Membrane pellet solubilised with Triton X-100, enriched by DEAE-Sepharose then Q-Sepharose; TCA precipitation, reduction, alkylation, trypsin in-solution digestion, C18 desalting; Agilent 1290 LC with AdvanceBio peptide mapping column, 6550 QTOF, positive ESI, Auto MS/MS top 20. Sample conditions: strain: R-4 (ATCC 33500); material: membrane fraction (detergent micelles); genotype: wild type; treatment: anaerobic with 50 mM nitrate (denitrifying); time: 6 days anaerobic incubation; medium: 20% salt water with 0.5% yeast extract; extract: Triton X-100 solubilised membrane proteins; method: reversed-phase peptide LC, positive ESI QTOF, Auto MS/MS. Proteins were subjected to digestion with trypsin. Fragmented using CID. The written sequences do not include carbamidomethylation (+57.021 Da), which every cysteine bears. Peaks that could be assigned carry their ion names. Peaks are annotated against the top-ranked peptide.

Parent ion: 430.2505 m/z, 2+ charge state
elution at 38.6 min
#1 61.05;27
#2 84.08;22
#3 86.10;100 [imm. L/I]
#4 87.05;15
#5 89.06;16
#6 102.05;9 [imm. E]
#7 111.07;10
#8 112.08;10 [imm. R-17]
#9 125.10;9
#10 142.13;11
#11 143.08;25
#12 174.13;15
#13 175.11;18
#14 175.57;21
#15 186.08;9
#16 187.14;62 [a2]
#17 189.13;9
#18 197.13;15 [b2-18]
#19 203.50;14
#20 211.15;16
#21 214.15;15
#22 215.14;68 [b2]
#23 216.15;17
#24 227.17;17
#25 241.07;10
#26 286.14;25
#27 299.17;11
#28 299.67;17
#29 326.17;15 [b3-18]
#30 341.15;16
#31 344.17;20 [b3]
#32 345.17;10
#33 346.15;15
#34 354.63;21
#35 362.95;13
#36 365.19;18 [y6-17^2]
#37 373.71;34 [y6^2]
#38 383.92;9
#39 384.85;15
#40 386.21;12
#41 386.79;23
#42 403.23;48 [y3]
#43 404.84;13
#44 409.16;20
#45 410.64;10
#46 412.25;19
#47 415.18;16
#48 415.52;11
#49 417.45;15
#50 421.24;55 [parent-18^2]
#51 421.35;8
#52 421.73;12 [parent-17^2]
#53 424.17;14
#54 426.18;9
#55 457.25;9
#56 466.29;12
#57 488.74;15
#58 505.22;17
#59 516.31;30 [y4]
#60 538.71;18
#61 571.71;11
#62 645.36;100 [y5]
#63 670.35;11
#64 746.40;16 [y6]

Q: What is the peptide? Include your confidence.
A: LTEILDR - very likely, 85%

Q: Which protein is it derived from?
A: ArsR family transcriptional regulator (HFX_2527, I3R7J9), residues 146 to 152.

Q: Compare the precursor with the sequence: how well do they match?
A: The computed m/z is 430.2478; the error is therefore +6.2 ppm.